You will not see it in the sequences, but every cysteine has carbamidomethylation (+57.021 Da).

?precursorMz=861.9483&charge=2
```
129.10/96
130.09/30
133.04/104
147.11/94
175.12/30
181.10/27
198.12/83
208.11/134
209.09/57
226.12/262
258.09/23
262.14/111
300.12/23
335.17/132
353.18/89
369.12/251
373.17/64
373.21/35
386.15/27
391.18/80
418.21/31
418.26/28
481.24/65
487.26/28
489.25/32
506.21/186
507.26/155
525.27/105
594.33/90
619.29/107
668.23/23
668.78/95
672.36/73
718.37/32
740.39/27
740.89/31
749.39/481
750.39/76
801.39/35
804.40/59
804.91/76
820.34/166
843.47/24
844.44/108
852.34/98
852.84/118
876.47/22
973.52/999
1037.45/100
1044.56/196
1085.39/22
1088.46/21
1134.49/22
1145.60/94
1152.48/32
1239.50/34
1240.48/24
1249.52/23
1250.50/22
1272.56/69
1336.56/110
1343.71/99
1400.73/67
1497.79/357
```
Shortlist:
* PQPGPTTAPGPQPAGPPR (99%)
Modified residues: none
Mass error: -1.7 ppm
Explained intensity: 54%
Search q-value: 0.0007
Protein: Protein bassoon (Bsn, O88737)
Taxon: Mus musculus
Precursor neutral mass: 1721.882 Da
Order not shown by the fragments: P1-Q2, P5-T6, G10-Q12, P13-P17
Annotation: y1 (175.12), a2 (198.12), b2-H2O (208.11), b2-NH3 (209.09), b2 (226.12), int. PGPT (353.18), y10^2+ (487.26), int. PGPTTA (525.27), y6 (594.33), y14^2+ (672.36), y16-H2O^2+ (740.39), y16-NH3^2+ (740.89), y16^2+ (749.39), b8 (750.39), y17-NH3^2+ (804.91), y9 (876.47), y10 (973.52), y11 (1044.56), y12 (1145.60), y14 (1343.71), y15 (1400.73), y16 (1497.79)

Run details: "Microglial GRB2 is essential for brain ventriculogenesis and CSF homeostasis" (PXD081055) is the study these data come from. The sample was taken from Mus musculus. Sample details: material: whole brain; genotype: wild type (Grb2 fl/fl control). Cleavage enzyme: trypsin. Tandem mass spectra were obtained on Q Exactive Plus by means of HCD fragmentation.